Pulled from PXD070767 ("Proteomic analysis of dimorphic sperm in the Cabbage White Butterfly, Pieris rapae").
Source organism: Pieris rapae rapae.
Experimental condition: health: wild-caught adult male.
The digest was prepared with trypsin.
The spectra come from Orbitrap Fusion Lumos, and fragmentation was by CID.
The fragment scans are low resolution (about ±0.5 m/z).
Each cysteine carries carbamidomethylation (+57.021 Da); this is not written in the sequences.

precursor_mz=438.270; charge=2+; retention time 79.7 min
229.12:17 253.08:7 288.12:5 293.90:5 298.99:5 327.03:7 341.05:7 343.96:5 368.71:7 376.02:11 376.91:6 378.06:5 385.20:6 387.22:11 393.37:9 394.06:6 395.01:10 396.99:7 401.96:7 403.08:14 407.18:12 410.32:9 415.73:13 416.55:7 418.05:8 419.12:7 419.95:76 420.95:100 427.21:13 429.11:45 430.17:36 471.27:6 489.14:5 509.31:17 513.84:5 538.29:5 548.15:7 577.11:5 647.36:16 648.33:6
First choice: IDFIVLR [45%]; or IDFLVLR [45%]
Leucine and isoleucine cannot be told apart here.
Identified fragments, assuming the first:
229.12 17 b2
253.08 7 unknown
288.12 5 y2
293.90 5 unknown
298.99 5 unknown
327.03 7 unknown
341.05 7 unknown
343.96 5 unknown
368.71 7 unknown
376.02 11 b3
376.91 6 unknown
378.06 5 unknown
385.20 6 unknown
387.22 11 y3
393.37 9 unknown
394.06 6 unknown
395.01 10 unknown
396.99 7 unknown
401.96 7 unknown
403.08 14 unknown
407.18 12 unknown
410.32 9 unknown
415.73 13 unknown
416.55 7 unknown
418.05 8 unknown
419.12 7 unknown
419.95 76 unknown
420.95 100 unknown
427.21 13 unknown
429.11 45 p-H2O++
430.17 36 unknown
471.27 6 b4-H2O
489.14 5 b4
509.31 17 unknown
513.84 5 unknown
538.29 5 unknown
548.15 7 unknown
577.11 5 unknown
647.36 16 y5
648.33 6 y5 isotope